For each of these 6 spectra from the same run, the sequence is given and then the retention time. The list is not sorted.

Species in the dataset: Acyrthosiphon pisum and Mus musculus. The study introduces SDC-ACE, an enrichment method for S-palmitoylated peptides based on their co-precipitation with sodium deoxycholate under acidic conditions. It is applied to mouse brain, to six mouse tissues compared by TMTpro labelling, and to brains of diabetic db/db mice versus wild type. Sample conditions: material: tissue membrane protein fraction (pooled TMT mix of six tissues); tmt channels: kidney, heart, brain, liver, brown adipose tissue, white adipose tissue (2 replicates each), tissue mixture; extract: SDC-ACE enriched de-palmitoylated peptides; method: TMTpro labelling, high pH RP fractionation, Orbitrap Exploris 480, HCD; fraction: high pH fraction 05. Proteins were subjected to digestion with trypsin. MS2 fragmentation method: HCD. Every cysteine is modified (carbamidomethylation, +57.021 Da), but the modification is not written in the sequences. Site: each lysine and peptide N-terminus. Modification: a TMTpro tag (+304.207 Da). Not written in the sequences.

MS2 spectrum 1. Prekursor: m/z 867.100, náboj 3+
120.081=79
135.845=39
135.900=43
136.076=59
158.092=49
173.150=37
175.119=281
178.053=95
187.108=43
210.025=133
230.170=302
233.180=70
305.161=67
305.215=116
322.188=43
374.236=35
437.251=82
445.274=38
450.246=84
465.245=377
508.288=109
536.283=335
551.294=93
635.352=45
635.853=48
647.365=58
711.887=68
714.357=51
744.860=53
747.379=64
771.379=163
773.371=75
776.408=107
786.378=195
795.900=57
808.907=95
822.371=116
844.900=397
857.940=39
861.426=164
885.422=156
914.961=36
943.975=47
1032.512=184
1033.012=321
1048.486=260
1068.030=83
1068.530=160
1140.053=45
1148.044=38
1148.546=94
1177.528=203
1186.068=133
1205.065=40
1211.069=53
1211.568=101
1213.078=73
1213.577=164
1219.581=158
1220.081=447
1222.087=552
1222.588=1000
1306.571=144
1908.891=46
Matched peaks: 175.119: y1, 322.188: y2, 450.246: y4, 551.294: y5, 714.357: y6, 771.379: y7, 885.422: y8, 1048.486: y9, 1177.528: y10, 1306.571: y11, 1032.512: y15++, 1068.030: y16++, 465.245: b1, 536.283: b2, 747.379: b4, 861.426: b5, 647.365: b6++, 711.887: b7++, 776.408: b8++, 857.940: b9++, 914.961: b10++, 158.092: y1-NH3, 305.161: y2-NH3, 437.251: a1, 508.288: a2, 120.081: imm F, 136.076: imm Y, 305.215: cleaved tag, 1033.012: y15++ iso1, 1068.530: y16++ iso1
Candidate peptides: {"CAPNNKEEYNGYTGAFR": "99%"}
Elution time: 57.4 minutes

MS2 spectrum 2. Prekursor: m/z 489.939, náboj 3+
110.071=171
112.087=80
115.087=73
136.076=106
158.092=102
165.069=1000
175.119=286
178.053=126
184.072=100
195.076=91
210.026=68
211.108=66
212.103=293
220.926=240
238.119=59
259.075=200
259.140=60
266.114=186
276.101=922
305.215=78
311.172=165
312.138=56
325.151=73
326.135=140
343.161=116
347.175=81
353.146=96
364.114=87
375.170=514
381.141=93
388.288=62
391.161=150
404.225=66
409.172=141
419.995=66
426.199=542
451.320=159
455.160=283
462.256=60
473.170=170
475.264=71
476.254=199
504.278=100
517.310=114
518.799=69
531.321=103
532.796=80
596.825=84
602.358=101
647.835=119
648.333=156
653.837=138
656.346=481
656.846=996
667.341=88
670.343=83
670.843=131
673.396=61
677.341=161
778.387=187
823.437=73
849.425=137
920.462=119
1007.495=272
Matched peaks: 175.119: y1, 404.225: y3, 517.310: y4, 677.341: y5, 778.387: y6, 849.425: y7, 920.462: y8, 1007.495: y9, 476.254: b6++, 532.796: b7++, 596.825: b8++, 158.092: y1-NH3, 259.140: y2-NH3, 531.321: b2-NH3, 602.358: b3-NH3, 673.396: b4-NH3, 112.087: imm R-NH3, 305.215: cleaved tag
Candidate peptides: {"RSAATCLQTR": "99%"}
Elution time: 33.6 minutes

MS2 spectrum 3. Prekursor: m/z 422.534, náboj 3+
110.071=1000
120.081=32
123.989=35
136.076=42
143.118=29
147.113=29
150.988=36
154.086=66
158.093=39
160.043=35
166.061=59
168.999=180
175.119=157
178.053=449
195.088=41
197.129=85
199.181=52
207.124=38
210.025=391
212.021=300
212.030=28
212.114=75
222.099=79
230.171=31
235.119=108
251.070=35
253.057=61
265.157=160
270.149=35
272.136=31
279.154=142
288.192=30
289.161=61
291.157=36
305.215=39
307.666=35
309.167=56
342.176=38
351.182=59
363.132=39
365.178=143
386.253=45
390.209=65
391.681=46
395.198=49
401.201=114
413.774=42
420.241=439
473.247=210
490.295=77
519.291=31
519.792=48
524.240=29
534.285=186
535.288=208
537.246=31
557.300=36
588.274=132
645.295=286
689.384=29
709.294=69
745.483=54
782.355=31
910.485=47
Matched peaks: 175.119: y1, 289.161: y2, 390.209: y3, 537.246: y4, 709.294: y6, 420.241: b1, 557.300: b2, 279.154: b2++, 307.666: b3++, 365.178: b4++, 158.093: y1-NH3, 272.136: y2-NH3, 473.247: y4-CH4SO, 588.274: y5-CH4SO, 645.295: y6-CH4SO, 782.355: y7-CH4SO, 270.149: b2-H2O++, 401.201: precursor-CH4SO+++, 363.132: M(ox)TN internal, 110.071: imm H, 305.215: cleaved tag
Candidate peptides: {"DHGDM(ox)TNR": "99%"}
Elution time: 15.1 minutes

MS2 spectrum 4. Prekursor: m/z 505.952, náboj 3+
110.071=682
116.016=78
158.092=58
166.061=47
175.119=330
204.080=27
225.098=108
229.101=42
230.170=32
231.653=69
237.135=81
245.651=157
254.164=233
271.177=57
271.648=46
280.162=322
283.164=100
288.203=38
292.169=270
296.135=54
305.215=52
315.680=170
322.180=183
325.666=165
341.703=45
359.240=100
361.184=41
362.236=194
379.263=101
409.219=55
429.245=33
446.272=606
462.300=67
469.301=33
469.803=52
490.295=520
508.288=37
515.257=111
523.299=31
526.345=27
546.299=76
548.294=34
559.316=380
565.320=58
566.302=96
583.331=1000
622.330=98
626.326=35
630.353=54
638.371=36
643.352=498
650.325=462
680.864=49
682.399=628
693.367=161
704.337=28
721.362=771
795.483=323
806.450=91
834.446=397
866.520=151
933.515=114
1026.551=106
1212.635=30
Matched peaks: 175.119: y1, 288.203: y2, 359.240: y3, 446.272: y4, 583.331: y5, 292.169: y5++, 682.399: y6, 341.703: y6++, 795.483: y7, 866.520: y8, 1026.551: y9, 362.236: b1, 490.295: b2, 650.325: b3, 721.362: b4, 834.446: b5, 933.515: b6, 158.092: y1-NH3, 271.177: y2-NH3, 429.245: y4-NH3, 565.320: y5-H2O, 566.302: y5-NH3, 283.164: y5-H2O++, 704.337: b4-NH3, 462.300: a2, 622.330: a3, 693.367: a4, 806.450: a5, 225.098: HS internal, 237.135: VH internal, 296.135: HSA internal, 409.219: HSAL internal, 110.071: imm H, 305.215: cleaved tag
Candidate peptides: {"GQCALVHSALR": "99%"}
Elution time: 50.1 minutes

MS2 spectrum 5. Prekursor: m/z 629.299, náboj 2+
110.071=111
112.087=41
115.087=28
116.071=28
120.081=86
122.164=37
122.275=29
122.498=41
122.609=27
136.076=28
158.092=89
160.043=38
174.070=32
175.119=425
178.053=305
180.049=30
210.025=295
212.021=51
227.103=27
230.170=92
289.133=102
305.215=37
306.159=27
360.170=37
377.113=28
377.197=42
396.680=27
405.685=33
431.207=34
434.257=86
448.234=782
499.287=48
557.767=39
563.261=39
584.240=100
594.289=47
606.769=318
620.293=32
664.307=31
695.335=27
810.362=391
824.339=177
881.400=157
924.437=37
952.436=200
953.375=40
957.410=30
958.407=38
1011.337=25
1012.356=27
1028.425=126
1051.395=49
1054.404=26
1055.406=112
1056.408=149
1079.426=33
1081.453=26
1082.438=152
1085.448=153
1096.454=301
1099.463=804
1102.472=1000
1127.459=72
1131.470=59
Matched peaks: 175.119: y1, 306.159: y2, 377.197: y3, 448.234: y4, 563.261: y5, 664.307: y6, 824.339: y7, 434.257: b1, 594.289: b2, 695.335: b3, 810.362: b4, 881.400: b5, 952.436: b6, 158.092: y1-NH3, 289.133: y2-NH3, 360.170: y3-NH3, 431.207: y4-NH3, 924.437: a6, 620.293: precursor-H2O++, 377.113: CTD internal, 112.087: imm R-NH3, 305.215: cleaved tag
Candidate peptides: {"ECTDAAMR": "99%"}
Elution time: 35.2 minutes

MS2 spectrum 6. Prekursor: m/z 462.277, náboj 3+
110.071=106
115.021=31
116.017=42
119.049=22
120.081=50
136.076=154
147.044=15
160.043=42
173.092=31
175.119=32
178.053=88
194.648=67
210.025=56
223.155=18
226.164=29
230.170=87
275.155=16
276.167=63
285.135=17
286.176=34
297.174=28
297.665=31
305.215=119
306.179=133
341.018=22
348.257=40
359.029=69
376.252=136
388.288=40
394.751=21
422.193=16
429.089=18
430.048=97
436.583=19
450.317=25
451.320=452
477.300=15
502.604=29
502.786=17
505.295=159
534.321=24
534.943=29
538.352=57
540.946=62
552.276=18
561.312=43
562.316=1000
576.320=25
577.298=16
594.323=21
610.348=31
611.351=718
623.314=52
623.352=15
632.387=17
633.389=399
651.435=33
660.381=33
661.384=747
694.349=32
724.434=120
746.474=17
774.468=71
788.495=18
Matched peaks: 451.320: y1, 226.164: y1++, 611.351: y2, 306.179: y2++, 724.434: y3, 376.252: b1, 505.295: b2, 562.316: b3, 661.384: b4, 774.468: b5, 594.323: y2-NH3, 297.665: y2-NH3++, 348.257: a1, 477.300: a2, 534.321: a3, 633.389: a4, 746.474: a5, 305.215: cleaved tag
Candidate peptides: {"AEGVICK": "98%"}
Elution time: 56.6 minutes